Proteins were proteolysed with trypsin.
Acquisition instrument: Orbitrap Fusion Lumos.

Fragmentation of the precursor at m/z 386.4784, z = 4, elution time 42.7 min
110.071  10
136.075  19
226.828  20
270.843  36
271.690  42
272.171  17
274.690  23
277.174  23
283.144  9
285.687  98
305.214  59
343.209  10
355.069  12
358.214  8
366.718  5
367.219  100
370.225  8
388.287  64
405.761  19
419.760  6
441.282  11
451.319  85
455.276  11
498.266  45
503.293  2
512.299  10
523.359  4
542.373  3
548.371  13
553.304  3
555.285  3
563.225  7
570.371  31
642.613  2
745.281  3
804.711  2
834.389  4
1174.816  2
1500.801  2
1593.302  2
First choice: K(+304.21)HYFDPK(+304.21) (tentative, 55%); or (+304.21)-KHYFDPK(+304.21) (speculative, 15%)
Same sequence; the site is what is uncertain.
Measured neutral mass: 1541.884 Da
What each peak is, assuming the first: [(110.071, "H immonium"), (136.075, "Y immonium"), (274.690, "y2 2+"), (277.174, "b2-NH3 2+"), (285.687, "b2 2+"), (305.214, "tag ion"), (358.214, "b3-H2O 2+"), (367.219, "b3 2+"), (451.319, "y1"), (498.266, "b5 2+"), (542.373, "a2"), (548.371, "y2"), (563.225, "internal HYFD"), (570.371, "b2")]